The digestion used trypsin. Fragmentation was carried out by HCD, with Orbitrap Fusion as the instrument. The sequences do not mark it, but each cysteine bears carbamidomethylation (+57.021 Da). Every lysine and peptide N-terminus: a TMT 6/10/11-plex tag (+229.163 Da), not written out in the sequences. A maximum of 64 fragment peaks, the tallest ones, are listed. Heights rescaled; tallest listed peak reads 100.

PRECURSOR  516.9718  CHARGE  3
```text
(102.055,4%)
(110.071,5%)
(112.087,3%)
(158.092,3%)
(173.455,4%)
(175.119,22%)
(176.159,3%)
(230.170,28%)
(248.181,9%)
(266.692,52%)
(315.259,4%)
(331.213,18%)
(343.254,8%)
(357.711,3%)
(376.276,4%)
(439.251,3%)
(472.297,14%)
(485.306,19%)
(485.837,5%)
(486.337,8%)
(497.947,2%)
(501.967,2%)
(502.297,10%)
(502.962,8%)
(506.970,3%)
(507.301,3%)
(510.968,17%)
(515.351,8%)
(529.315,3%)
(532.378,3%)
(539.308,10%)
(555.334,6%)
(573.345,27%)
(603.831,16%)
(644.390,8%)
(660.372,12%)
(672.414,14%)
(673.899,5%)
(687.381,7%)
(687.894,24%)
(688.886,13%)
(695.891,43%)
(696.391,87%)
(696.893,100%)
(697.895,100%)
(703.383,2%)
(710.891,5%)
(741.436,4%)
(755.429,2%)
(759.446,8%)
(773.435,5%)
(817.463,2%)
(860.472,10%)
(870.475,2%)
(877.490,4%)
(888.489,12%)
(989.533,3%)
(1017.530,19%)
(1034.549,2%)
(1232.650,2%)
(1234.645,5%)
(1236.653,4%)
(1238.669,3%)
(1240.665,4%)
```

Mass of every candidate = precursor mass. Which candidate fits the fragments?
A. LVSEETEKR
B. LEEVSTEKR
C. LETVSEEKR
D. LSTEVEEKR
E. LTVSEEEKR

Chosen: C (LETVSEEKR).

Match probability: 99%
Peaks accounted for: imm(E) 102.055, imm(R-NH3) 112.087, y1-NH3+ 158.092, y1+ 175.119, whole tag 230.170, y2++ 266.692, a1+ 315.259, y3++ 331.213, b1+ 343.254, y5++ 439.251, b2+ 472.297, prec-H2O+++ 510.968, y2-NH3+ 515.351, y2+ 532.378, y7++ 539.308, b3-H2O+ 555.334, b3+ 573.345, y8++ 603.831, y3-NH3+ 644.390, b4+ 672.414, b8++ 687.894, SEEK internal 703.383, b5-H2O+ 741.436, b5+ 759.446, y4-NH3+ 773.435, y5-NH3+ 860.472, b6-H2O+ 870.475, y5+ 877.490, b6+ 888.489, a7+ 989.533, b7+ 1017.530